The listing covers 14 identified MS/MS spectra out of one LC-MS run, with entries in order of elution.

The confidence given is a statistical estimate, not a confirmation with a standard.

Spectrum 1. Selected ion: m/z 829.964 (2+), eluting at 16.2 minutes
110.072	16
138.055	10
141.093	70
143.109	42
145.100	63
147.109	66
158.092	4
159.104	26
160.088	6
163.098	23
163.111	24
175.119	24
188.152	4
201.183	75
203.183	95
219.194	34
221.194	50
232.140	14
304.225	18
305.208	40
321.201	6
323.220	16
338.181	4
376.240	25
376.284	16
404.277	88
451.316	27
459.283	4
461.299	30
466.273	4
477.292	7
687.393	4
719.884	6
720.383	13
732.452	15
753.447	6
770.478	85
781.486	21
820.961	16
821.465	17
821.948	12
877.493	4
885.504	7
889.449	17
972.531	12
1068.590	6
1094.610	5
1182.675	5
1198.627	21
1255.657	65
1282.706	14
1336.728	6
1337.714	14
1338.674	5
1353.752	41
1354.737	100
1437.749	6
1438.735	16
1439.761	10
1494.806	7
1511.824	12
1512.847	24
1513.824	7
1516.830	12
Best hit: (itraq8)-VGPESDK(itraq8)YR - confident, 99%
Residues whose order the peaks leave open: P3-E4
Peak identities: y1-NH3 = 158.092; y1 = 175.119; whole tag = 305.208; y2 = 338.181; a1 = 376.284; b1 = 404.277; b2 = 461.299; b4 = 687.393; y3-NH3 = 753.447; y3 = 770.478; parent-H2O 2+ = 820.961; parent-H2O 2+ M+1 = 821.465; y4 = 885.504; b6 = 889.449; y5 = 972.531; y7 = 1198.627; y8 = 1255.657

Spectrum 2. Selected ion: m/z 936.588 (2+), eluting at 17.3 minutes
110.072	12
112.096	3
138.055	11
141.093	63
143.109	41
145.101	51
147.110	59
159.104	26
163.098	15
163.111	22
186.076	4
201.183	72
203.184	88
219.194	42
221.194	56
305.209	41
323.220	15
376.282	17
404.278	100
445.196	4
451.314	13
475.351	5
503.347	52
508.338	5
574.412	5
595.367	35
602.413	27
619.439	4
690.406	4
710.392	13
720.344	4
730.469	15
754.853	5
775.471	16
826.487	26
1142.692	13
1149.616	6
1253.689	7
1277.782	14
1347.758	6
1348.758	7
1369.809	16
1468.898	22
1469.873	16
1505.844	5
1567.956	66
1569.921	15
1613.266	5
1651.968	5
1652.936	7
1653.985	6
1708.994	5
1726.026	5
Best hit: (itraq8)-VVVQK(itraq8)DSGK(itraq8) - confident, 99%
Residues whose order the peaks leave open: none
Peak identities: whole tag = 305.209; a1 = 376.282; b1 = 404.278; y1 = 451.314; a2 = 475.351; b2 = 503.347; y2 = 508.338; a3 = 574.412; y3 = 595.367; b3 = 602.413; y4 = 710.392; b4 = 730.469; y5 = 1142.692; b6 = 1277.782; y7 = 1369.809; y8 = 1468.898

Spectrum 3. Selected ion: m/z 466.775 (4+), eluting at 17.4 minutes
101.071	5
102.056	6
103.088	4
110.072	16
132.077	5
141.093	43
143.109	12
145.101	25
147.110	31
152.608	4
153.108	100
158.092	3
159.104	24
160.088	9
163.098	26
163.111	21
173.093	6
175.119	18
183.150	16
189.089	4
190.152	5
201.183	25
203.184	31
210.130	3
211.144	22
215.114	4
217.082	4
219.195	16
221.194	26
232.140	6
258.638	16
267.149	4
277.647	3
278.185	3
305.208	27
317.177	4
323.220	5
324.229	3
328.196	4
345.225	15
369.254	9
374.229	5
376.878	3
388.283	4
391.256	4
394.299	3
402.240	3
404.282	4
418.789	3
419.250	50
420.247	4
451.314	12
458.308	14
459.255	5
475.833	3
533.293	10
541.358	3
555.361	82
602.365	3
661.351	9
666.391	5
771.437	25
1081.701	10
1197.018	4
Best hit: (itraq8)-NNQK(itraq8)SEPLIGR - confident, 99%
Residues whose order the peaks leave open: S5-E6
Peak identities: Q immonium = 101.071; E immonium = 102.056; y1-NH3 = 158.092; y1 = 175.119; y2-NH3 = 215.114; y2 = 232.140; y5 2+ = 278.185; PLI internal = 324.229; y3-NH3 = 328.196; y3 = 345.225; a1 = 391.256; b1 = 419.250; y4 = 458.308; b2 = 533.293; y5 = 555.361; y8 2+ = 602.365; b3 = 661.351; y9 2+ = 666.391; y7 = 771.437

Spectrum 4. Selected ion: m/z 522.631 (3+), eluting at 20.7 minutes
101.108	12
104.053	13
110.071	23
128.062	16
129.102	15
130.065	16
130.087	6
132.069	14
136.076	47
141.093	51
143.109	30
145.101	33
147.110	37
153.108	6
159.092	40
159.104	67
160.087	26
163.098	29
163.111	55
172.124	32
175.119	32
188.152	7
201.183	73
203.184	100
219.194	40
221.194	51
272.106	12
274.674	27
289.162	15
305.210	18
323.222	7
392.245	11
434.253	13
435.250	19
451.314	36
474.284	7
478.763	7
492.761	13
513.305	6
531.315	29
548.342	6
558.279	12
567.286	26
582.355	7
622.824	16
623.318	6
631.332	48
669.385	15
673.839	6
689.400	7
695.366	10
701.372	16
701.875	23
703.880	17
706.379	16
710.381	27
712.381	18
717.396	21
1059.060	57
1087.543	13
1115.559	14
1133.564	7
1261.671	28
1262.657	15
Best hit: (itraq8)-SRWYSMK(itraq8) - confident, 98%
Residues whose order the peaks leave open: W3-Y4
Peak identities: M immonium = 104.053; Y immonium = 136.076; W immonium = 159.092; b2 2+ = 274.674; whole tag = 305.210; b1 = 392.245; y1 = 451.314; b5 2+ = 492.761; b2-NH3 = 531.315; b2 = 548.342; b6 2+ = 558.279; y2 = 582.355; y3 = 669.385; b3-NH3 = 717.396; b6 = 1115.559

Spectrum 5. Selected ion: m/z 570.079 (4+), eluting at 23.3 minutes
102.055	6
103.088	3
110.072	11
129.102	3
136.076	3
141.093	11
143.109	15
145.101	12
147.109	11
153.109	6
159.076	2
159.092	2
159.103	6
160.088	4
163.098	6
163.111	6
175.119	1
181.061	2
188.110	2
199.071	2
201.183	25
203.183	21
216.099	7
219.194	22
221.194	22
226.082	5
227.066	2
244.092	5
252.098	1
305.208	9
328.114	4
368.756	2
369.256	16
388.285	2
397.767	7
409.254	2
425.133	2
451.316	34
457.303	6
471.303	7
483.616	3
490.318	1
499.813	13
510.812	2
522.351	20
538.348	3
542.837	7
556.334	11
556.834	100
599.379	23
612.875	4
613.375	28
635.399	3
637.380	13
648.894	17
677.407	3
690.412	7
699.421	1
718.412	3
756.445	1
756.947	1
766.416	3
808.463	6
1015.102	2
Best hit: (itraq8)-K(itraq8)GFGNIATNEDAK(itraq8) - confident, 99%
Residues whose order the peaks leave open: none
Peak identities: E immonium = 102.055; NE-H2O internal = 226.082; NE internal = 244.092; whole tag = 305.208; b1 2+ = 369.256; b2 2+ = 397.767; y1 = 451.316; b3 2+ = 471.303; b4 2+ = 499.813; y2 = 522.351; b5 2+ = 556.834; b6 2+ = 613.375; y3 = 637.380; b7 2+ = 648.894; b8-H2O 2+ = 690.412; b8 2+ = 699.421; b9 2+ = 756.445; b9 2+ M+1 = 756.947; y4 = 766.416

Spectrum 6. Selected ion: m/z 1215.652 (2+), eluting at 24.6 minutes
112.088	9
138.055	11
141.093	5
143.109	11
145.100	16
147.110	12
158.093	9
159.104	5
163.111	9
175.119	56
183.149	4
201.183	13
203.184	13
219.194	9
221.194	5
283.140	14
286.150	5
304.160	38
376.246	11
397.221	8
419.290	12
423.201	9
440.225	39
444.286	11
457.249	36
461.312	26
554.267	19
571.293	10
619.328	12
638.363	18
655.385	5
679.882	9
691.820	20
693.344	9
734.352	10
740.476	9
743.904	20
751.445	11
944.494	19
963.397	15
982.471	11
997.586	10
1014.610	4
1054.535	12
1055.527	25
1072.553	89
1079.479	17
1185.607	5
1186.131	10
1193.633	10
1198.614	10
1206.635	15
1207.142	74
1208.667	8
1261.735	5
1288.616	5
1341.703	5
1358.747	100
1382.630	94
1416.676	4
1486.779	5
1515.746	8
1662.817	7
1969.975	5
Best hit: (itraq8)-RGHIFVQTDQPIYNPGQR - confident, 99%
Residues whose order the peaks leave open: G2-H3, T8-D9, P11-I12, P15-Q17
Peak identities: R-NH3 immonium = 112.088; y1-NH3 = 158.093; y1 = 175.119; PGQ internal = 283.140; y2-NH3 = 286.150; y4-NH3 = 440.225; y4 = 457.249; b1 = 461.312; y5-NH3 = 554.267; y5 = 571.293; b3-NH3 = 638.363; b3 = 655.385; b9 2+ = 679.882; y6 = 734.352; b10 2+ = 743.904; b4-NH3 = 751.445; y8 = 944.494; b6-NH3 = 997.586; b6 = 1014.610; y9-NH3 = 1055.527; y9 = 1072.553; parent-H2O 2+ = 1206.635; parent-NH3 2+ = 1207.142; y11 = 1288.616; b9-NH3 = 1341.703; b9 = 1358.747; y12 = 1416.676; b10 = 1486.779; y13 = 1515.746; y14 = 1662.817; y17 = 1969.975

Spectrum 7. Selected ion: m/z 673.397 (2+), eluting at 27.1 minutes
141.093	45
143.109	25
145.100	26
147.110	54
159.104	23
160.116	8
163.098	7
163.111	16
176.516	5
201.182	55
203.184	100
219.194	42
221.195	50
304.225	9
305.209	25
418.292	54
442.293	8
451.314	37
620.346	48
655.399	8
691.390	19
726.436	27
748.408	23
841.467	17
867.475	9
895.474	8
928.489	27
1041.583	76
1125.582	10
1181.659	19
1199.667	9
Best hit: (itraq8)-LSDAGFK(itraq8) - confident, 99%
Residues whose order the peaks leave open: none
Peak identities: whole tag = 305.209; b1 = 418.292; y1 = 451.314; b3 = 620.346; y3 = 655.399; b4 = 691.390; y4 = 726.436; b5 = 748.408; y5 = 841.467; a6 = 867.475; b6 = 895.474; y6 = 928.489

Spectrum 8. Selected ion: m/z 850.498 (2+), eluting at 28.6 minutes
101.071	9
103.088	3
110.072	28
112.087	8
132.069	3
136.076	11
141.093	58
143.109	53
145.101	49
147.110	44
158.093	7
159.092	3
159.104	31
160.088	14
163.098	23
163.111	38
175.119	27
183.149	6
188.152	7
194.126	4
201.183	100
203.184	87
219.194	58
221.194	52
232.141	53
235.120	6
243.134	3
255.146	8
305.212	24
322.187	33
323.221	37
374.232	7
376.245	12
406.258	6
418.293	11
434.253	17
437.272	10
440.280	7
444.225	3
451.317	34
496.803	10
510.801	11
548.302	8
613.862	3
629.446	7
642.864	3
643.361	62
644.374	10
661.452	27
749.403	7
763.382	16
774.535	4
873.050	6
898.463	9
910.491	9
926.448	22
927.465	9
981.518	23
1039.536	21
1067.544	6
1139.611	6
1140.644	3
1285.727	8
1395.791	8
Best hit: (itraq8)-ENSQYLPIK(itraq8) - probable, 90%
Residues whose order the peaks leave open: S3-Q4, P7-I8
Peak identities: Q immonium = 101.071; Y immonium = 136.076; whole tag = 305.212; a1 = 406.258; b1 = 434.253; y1 = 451.317; b2 = 548.302; y3 = 661.452; b4 = 763.382; y4 = 774.535; b5 = 926.448; b6 = 1039.536

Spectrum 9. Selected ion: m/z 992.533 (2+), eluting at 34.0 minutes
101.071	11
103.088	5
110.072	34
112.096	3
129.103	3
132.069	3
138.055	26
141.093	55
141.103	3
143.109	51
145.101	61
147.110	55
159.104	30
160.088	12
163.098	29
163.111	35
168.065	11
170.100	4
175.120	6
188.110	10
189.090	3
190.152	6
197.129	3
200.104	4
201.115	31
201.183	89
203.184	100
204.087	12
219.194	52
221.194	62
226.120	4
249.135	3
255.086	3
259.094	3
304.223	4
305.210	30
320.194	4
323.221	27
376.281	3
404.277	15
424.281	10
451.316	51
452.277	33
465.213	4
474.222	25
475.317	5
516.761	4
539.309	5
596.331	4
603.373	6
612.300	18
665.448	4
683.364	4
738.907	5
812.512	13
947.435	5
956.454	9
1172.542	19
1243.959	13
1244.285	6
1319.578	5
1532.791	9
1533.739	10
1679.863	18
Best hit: (itraq8)-FSGSGSETDFTLK(itraq8) - probable, 90%
Residues whose order the peaks leave open: G5-E7, T8-D9, T11-L12
Peak identities: whole tag = 305.210; a1 = 424.281; y1 = 451.316; b1 = 452.277; b2 = 539.309; b3 = 596.331; y3 = 665.448; b4 = 683.364; y4 = 812.512; b7 = 956.454; b9 = 1172.542; y12 = 1532.791; b12 = 1533.739

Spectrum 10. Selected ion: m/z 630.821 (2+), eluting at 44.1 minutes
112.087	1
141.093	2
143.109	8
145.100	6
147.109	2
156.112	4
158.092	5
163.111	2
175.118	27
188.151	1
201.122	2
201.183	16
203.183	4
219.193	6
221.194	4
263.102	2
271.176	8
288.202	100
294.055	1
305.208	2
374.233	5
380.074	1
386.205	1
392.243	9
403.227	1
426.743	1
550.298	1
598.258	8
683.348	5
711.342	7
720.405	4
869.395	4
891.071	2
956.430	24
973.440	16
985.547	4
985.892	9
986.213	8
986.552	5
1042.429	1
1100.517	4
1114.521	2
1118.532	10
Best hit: [+304.2054]-SC[+45.9877]GLFDLR - probable, 90%
Peak identities: R-NH3 immonium = 112.087; y1-NH3 = 158.092; y1 = 175.118; FD internal = 263.102; y2-NH3 = 271.176; y2 = 288.202; y3-NH3 = 386.205; b1 = 392.243; y3 = 403.227; y4 = 550.298; b3 = 598.258; a4 = 683.348; b4 = 711.342; y6 = 720.405; y7 = 869.395; b6 = 973.440

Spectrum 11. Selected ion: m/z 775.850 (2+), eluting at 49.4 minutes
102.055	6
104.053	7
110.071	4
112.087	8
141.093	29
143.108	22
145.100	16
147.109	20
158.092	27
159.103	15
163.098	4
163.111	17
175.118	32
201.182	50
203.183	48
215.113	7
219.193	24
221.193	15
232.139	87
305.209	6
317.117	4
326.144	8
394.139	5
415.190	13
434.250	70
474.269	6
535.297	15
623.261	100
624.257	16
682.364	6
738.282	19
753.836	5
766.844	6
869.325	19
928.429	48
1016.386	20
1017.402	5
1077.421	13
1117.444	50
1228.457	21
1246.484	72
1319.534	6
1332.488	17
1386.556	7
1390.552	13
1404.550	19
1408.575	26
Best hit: [+304.2054]-ETFMDC[+45.9877]LEGR - probable, 90%
Peak identities: E immonium = 102.055; M immonium = 104.053; R-NH3 immonium = 112.087; y1-NH3 = 158.092; y1 = 175.118; y2-NH3 = 215.113; y2 = 232.139; whole tag = 305.209; FMD internal = 394.139; b1 = 434.250; y4 = 474.269; b2 = 535.297; y5 = 623.261; b3 = 682.364; y6 = 738.282; parent-H2O 2+ = 766.844; y7 = 869.325; b5 = 928.429; y8 = 1016.386; b6 = 1077.421; y9 = 1117.444; b8 = 1319.534

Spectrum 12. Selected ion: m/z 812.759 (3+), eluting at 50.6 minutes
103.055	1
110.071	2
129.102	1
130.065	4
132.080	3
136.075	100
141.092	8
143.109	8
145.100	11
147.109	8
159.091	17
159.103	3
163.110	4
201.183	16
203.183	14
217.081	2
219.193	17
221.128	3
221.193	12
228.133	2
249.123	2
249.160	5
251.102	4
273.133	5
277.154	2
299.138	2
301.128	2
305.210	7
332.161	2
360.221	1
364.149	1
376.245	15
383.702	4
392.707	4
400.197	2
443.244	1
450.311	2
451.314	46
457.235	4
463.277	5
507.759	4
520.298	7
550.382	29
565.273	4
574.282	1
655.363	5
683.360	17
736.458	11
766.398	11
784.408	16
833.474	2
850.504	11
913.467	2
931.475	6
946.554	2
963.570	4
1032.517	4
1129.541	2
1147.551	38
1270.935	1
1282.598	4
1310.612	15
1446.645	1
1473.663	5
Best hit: (itraq8)-ASGYTFTDYYINWVK(itraq8) - confident, 99%
Residues whose order the peaks leave open: none
Peak identities: Y immonium = 136.075; W immonium = 159.091; TD internal = 217.081; TF-CO internal = 221.128; IN internal = 228.133; TF internal = 249.123; YI-CO internal = 249.160; NW-CO internal = 273.133; YI internal = 277.154; NW internal = 301.128; whole tag = 305.210; y3-NH3 2+ = 360.221; FTD internal = 364.149; b1 = 376.245; NWV internal = 400.197; y1 = 451.314; b2 = 463.277; b3 = 520.298; y2 = 550.382; a4 = 655.363; b4 = 683.360; y3 = 736.458; b5-H2O = 766.398; b5 = 784.408; y4-NH3 = 833.474; y4 = 850.504; b6-H2O = 913.467; b6 = 931.475; y5-NH3 = 946.554; b7 = 1032.517; b8-H2O = 1129.541; b8 = 1147.551; b9 = 1310.612; b10 = 1473.663

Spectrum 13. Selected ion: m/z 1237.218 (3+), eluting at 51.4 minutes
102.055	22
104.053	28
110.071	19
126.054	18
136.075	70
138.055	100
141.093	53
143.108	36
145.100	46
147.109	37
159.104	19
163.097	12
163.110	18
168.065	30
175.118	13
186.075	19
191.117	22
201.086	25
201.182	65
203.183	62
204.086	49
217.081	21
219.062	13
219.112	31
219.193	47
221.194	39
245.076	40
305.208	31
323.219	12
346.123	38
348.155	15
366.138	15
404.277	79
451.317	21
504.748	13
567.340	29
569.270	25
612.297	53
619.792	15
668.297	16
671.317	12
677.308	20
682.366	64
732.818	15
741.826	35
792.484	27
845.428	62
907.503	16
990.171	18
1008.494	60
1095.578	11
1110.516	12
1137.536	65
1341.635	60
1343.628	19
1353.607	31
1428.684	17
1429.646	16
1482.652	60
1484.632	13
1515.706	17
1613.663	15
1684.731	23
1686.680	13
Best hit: [+304.2054]-VYDYYETDEMAFAEYSSPC[+45.9877]STDK[+304.2054]QNV - probable, 90%
Peak identities: E immonium = 102.055; M immonium = 104.053; Y immonium = 136.075; whole tag = 305.208; ETD internal = 346.123; FAE internal = 348.155; b1 = 404.277; b2 = 567.340; y9 2+ = 671.317; b3 = 682.366; y4 = 792.484; b4 = 845.428; y5 = 907.503; b5 = 1008.494; y7 = 1095.578; b6 = 1137.536; y9 = 1341.635; b8 = 1353.607; y10 = 1428.684; b9 = 1482.652; y11 = 1515.706; b10 = 1613.663; b11 = 1684.731

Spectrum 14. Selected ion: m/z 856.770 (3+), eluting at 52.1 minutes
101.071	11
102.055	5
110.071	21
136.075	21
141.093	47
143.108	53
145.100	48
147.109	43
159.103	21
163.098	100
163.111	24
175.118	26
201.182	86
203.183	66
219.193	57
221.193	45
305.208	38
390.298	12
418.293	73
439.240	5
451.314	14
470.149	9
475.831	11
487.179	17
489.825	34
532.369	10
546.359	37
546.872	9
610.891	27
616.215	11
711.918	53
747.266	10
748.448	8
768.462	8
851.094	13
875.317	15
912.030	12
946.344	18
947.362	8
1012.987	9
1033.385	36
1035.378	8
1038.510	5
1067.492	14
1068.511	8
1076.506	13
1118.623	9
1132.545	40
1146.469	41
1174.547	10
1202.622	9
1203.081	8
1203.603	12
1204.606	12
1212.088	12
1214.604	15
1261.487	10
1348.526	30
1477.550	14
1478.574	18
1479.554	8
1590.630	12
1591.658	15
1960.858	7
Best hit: [+304.2054]-IQK[+304.2054]LESDISAQMEYC[+45.9877]R - probable, 90%
Peak identities: Q immonium = 101.071; E immonium = 102.055; Y immonium = 136.075; y1 = 175.118; whole tag = 305.208; a1 = 390.298; b1 = 418.293; y3-NH3 = 470.149; y3 = 487.179; b3 2+ = 489.825; b2 = 546.359; b5 2+ = 610.891; y4 = 616.215; b7 2+ = 711.918; y5 = 747.266; b8 2+ = 768.462; parent-NH3 3+ = 851.094; y6 = 875.317; y7 = 946.344; y8 = 1033.385; y15-NH3 2+ = 1067.492; y9 = 1146.469; y10 = 1261.487; y11 = 1348.526; y12 = 1477.550; y13 = 1590.630

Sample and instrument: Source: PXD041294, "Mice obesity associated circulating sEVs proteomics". The study asks how obesity changes the protein cargo of circulating small extracellular vesicles (sEVs) and how this affects breast cancer. Plasma sEVs from C57BL/6 mice fed a high fat diet or a matched control diet (4 female and 4 male each) were profiled by iTRAQ 8-plex quantitative proteomics, with all groups pooled into one labelled mixture. Plasma/serum diluted in PBS, differential centrifugation, ultracentrifugation at 160,000 x g with 0.22 µm filtration to isolate sEVs; trypsin digestion, iTRAQ 8-plex labelling, two-dimensional LC, Q Exactive Orbitrap DDA top 20. Sample conditions: organism: Mus musculus; strain: C57BL/6; material: circulating small extracellular vesicles from blood; extract: ultracentrifugation-purified small extracellular vesicles, tryptic peptides; diet: control diet and high fat diet samples mixed (iTRAQ). Proteins were proteolysed with trypsin. Acquisition instrument: Q Exactive.